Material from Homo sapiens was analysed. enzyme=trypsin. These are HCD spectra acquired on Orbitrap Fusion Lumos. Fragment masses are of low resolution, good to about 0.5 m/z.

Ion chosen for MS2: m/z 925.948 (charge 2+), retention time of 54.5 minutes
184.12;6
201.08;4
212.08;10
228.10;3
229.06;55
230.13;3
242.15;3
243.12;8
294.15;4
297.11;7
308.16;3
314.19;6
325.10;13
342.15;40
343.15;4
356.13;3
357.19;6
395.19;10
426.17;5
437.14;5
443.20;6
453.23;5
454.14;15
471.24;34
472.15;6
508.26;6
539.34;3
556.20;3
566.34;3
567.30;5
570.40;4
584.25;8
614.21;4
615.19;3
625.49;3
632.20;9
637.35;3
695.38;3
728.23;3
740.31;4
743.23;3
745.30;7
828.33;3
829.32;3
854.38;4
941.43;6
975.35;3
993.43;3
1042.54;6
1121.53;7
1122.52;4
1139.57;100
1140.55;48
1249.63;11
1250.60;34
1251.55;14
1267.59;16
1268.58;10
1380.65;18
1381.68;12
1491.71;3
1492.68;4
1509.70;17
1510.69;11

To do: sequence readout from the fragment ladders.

The precursor appears at m/z 925.948 with charge 2+; its neutral mass is 1849.881 Da.

y series, read from the C-terminus, beginning at water plus a proton (19.018):
y2 294.15: +275.13 = possibly C(+57.02) + D, or F + K/Q, or K/Q + M(+15.99) (order not shown)
y3 395.19: +101.04 = T
y4 508.26: +113.07 = L/I
y5 637.35: +129.09 = E
y6 740.31: +102.96 = C
y7 854.38: +114.07 = N
y8 941.43: +87.05 = S
y9 1042.54: +101.11 = T
y10 1139.57: +97.03 = P
y11 1267.59: +128.02 = K/Q
y12 1380.65: +113.06 = L/I
y13 1509.70: +129.05 = E
From the final y ion to the full peptide (MH+): 341.19 = a gap (residues unknown)

b series from the N-terminal end, starting value H+ (1.007):
b2 229.06: +228.05 = possibly D + L/I, or E + V, or M + P, or N + N (order not shown)
b3 342.15: +113.09 = L/I
b4 471.24: +129.09 = E
b5 584.25: +113.01 = L/I

What the steps support is {228.05}LEL(K/Q)PTSNCELT{275.13}; they leave the rest open. L is written for L/I.

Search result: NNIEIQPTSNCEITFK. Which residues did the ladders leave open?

Gap 228.05 -> NN (228.086)
Gap 275.13 -> FK (275.163)
Calculated mass 1849.888 Da; observed 1849.881 Da.

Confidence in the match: high
Matched peaks: 294.15 is y2; 395.19 is y3; 508.26 is y4; 637.35 is y5; 740.31 is y6; 854.38 is y7; 941.43 is y8; 1042.54 is y9; 1139.57 is y10; 570.40 is y10++; 1267.59 is y11; 1380.65 is y12; 1509.70 is y13; 229.06 is b2; 342.15 is b3; 471.24 is b4; 584.25 is b5; 1121.53 is y10-H2O; 1249.63 is y11-H2O; 1250.60 is y11-NH3; 1491.71 is y13-H2O; 1492.68 is y13-NH3; 212.08 is b2-NH3; 325.10 is b3-NH3; 453.23 is b4-H2O; 454.14 is b4-NH3; 566.34 is b5-H2O; 567.30 is b5-NH3; 695.38 is b6-NH3; 201.08 is a2; 314.19 is a3; 443.20 is a4; 556.20 is a5; 472.15 is b4 M+1; 1140.55 is y10 M+1; 1251.55 is y11-NH3 M+1; 1268.58 is y11 M+1; 1381.68 is y12 M+1; 1510.69 is y13 M+1